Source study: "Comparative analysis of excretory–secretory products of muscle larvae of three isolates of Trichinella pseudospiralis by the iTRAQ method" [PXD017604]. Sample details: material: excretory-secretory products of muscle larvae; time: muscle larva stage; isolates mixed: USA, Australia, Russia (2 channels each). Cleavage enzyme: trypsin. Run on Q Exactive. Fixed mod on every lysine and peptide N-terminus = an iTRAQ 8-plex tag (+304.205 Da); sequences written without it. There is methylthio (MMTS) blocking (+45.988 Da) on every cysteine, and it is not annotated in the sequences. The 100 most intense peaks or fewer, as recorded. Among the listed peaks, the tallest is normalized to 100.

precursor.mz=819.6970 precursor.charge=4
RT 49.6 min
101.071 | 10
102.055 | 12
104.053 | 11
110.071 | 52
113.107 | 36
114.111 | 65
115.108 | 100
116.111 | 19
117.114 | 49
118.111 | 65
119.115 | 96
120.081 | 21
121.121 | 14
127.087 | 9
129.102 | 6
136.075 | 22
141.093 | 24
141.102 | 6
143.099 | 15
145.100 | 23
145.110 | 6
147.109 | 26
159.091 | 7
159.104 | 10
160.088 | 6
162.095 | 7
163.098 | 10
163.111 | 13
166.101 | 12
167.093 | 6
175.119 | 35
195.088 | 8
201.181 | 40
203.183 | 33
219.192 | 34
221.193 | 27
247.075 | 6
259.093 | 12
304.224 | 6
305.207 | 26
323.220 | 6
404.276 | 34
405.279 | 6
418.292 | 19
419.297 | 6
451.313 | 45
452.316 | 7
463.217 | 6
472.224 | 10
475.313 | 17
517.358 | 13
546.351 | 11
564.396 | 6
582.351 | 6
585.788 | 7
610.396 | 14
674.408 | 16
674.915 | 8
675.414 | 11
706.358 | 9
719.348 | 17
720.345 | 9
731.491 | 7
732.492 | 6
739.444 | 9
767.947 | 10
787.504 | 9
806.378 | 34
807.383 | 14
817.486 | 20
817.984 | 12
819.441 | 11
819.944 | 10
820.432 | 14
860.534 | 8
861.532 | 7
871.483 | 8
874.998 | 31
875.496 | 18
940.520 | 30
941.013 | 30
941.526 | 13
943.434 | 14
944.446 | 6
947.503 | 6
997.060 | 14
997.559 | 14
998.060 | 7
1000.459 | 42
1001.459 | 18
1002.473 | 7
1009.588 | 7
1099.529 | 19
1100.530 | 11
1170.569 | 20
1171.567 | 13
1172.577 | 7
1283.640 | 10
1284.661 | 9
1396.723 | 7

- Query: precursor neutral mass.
  Mass (neutral) 3274.759 Da, computed as (m/z − 1.00728) × 4.

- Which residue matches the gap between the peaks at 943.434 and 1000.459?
  It works out to 57.025, which fits glycine (G) (residue mass 57.021).

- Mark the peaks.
  imm. Q 101.07, imm. E 102.06, imm. M 104.05, imm. H 110.07, tag reporter 113.11, tag reporter 114.11, tag reporter 115.11, tag reporter 116.11, tag reporter 117.11, tag reporter 118.11, tag reporter 119.12, tag reporter 121.12, internal GH-CO 167.09, y1 175.12, internal GH 195.09, internal N[Deamidated]M 247.08, internal EE 259.09, b1 404.28, b1 iso1 405.28, y8-H2O++ 463.22, y8++ 472.22, b2 475.31, b3 546.35, y11++ 585.79, b6++ 610.40, b4 674.41, b4 iso1 675.41, y6 719.35, b8++ 739.44, b9++ 767.95, b5 787.50, y7 806.38, y7 iso1 807.38, b10++ 817.49, b10++ iso1 817.98, b11++ 875.00, b11++ iso1 875.50, b12++ 940.52, y8 943.43, y8 iso1 944.45, b13++ 997.06, b13++ iso1 997.56, b13++ iso2 998.06, y9 1000.46, y9 iso1 1001.46, y10 1099.53, y10 iso1 1100.53, y11 1170.57, y11 iso1 1171.57, y11 iso2 1172.58, y12 1283.64, y13 1396.72

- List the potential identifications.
  VAAQLKEEGVN[Deamidated]MIIAVGHSGIQMDR (prob. 98%)

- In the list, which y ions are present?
  y1, y6, y7, y8, y9, y10, y11, y12 and y13.

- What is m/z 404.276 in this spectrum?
  m/z 404.276 represents b1, namely the first residue (V), charge 1+.

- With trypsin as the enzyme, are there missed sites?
  1, namely after K6.

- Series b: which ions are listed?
  b1, b2, b3, b4, b5, b6, b8, b9, b10, b11, b12 and b13.